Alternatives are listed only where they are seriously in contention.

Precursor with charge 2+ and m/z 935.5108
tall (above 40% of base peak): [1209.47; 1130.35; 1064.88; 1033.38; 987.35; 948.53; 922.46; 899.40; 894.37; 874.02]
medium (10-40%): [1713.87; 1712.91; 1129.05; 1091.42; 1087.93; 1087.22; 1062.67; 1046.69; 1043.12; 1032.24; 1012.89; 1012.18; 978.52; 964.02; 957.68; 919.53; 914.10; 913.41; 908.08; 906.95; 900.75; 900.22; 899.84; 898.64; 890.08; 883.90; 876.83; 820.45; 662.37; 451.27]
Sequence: (tmtpro)-NGWSAQPTC(cam)IK(tmtpro), 0.90
Formula: C70[13C]14H134N18[15N]4O23S
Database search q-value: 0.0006
Precursor neutral mass: 1869.007 Da
Order not shown by the fragments: N1-W3, S4-A5, P7-I10
Identified fragments: y1 at 451.27, b3 at 662.37, b5 at 820.45, y5 at 922.46, b6 at 948.53

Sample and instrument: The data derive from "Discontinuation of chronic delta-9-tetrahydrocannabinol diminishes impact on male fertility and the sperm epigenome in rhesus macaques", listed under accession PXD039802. This sample is of Macaca mulatta origin. Sample details: run type: fraction series; material: seminal fluid; mixed conditions: pre-THC, moderate THC, heavy THC and post-discontinuation samples plus pooled reference. The digesting enzyme was trypsin. The instrument was Orbitrap Fusion. Fragment masses are of low resolution, good to about 0.5 m/z.